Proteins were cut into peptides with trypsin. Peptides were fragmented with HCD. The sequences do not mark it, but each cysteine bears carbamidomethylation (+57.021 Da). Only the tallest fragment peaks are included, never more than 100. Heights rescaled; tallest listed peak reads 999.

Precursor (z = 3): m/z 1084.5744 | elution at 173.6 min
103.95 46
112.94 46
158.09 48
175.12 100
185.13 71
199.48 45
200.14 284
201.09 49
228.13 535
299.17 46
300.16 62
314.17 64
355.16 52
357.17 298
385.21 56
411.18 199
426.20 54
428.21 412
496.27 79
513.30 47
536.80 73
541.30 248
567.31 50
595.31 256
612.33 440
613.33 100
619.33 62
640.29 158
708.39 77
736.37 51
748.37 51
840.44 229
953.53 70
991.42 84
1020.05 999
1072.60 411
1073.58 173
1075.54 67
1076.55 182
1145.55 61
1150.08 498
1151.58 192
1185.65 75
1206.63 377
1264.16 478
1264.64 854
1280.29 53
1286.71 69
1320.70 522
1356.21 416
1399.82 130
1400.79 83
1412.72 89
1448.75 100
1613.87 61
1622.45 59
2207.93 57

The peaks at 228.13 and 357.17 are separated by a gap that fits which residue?
The interval measures 129.04 and matches glutamate (E), residue mass 129.04.

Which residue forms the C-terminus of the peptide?
Arginine, R.

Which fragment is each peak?
- 175.12: y1
- 619.33: y5
- 748.37: y6
- 1072.60: y9
- 536.80: y9^2
- 1286.71: y11
- 1399.82: y12
- 1613.87: y14
- 1020.05: y18^2
- 1150.08: y20^2
- 1206.63: y21^2
- 1264.16: y22^2
- 1320.70: y23^2
- 1356.21: y24^2
- 228.13: b2
- 357.17: b3
- 428.21: b4
- 541.30: b5
- 612.33: b6
- 840.44: b8
- 953.53: b9
- 158.09: y1-NH3
- 411.18: b4-NH3
- 595.31: b6-NH3
- 708.39: b7-NH3
- 200.14: a2
- 513.30: a5
- 185.13: AL internal
- 201.09: EA internal
- 300.16: ALD internal
- 314.17: LEA internal
- 355.16: PEQ internal
- 385.21: EALA internal
- 426.20: PEQA internal
- 640.29: PEQAVD internal

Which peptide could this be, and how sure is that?
#1 NLEALALDLMEPEQAVDLTLPKVEAMNKR 0.99

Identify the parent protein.
X-ray repair cross-complementing protein 6 (XRCC6, P12956), residues 489 to 517.